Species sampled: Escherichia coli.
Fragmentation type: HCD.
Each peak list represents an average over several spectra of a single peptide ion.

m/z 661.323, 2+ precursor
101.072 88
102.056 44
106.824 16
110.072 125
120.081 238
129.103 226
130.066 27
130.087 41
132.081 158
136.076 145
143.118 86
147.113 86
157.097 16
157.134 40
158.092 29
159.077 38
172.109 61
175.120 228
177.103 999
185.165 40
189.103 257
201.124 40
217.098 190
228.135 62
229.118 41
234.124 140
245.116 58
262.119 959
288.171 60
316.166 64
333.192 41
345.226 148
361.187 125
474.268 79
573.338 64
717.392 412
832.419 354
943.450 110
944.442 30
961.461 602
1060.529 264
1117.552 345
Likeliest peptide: (+57.02)-FGVEDGSVEGLR
P(correct): 99%
Calculated monoisotopic mass: 1320.6310 Da
Bond coverage: 9 of 11
Protein match: Trigger factor (tig, P0A850)
Position in protein: 256-267
Organism: Escherichia coli
Fragment ions: 177.10 a1 | 262.12 b2 | 961.46 y9 | 717.39 y7 | 832.42 y8 | 1117.55 y11 | 1060.53 y10 | 120.08 immonium F | 175.12 y1 | 129.10 internal-GV-CO | 345.23 y3 | 234.12 a2 | 361.19 b3 | 943.45 y9-H2O | 474.27 y4 | 573.34 y5 | 102.06 immonium E | 229.12 internal-VE | 333.19 a3 | 201.12 internal-VE-CO | 944.44 y9-NH3 | 158.09 y1-NH3 | 157.10 internal-GV